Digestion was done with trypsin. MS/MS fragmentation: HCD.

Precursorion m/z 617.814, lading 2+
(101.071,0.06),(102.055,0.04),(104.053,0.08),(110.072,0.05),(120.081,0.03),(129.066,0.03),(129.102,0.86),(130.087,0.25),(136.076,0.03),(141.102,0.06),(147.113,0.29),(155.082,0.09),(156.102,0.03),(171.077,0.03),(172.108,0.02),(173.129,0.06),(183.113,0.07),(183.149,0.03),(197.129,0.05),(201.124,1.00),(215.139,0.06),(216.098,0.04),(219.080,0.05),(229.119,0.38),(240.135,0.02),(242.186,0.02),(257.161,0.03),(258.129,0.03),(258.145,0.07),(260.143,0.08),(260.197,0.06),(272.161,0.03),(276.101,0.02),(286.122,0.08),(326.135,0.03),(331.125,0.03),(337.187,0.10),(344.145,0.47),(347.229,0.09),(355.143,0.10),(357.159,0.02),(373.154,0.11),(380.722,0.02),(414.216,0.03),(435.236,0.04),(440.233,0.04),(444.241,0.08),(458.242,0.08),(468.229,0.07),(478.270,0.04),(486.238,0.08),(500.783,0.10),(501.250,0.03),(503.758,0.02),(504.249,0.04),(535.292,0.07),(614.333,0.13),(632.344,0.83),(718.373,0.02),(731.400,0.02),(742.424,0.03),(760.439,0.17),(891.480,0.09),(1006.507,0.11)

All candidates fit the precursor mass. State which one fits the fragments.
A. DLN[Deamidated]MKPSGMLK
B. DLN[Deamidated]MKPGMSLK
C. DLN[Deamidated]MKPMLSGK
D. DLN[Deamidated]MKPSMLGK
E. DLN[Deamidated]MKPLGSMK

B, DLN[Deamidated]MKPGMSLK. b and y ions matched: 11 for A, 13 for B, 10 for C, 10 for D and 10 for E.

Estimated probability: 99%
Annotated peaks: 104.053 immonium M | 129.102 y1-H2O | 130.087 y1-NH3 | 147.113 y1 | 155.082 internal PG | 201.124 a2 | 219.080 internal MS | 229.119 b2 | 242.186 y2-H2O | 260.143 internal MK | 260.197 y2 | 276.101 internal GMS | 286.122 internal PGM | 326.135 b3-H2O | 344.145 b3 | 347.229 y3 | 373.154 internal PGMS | 380.722 y7 2+ | 414.216 internal MKPG | 478.270 y4 | 486.238 internal PGMSL | 503.758 y9 2+ | 535.292 y5 | 614.333 y6-H2O | 632.344 y6 | 742.424 y7-H2O | 760.439 y7 | 891.480 y8 | 1006.507 y9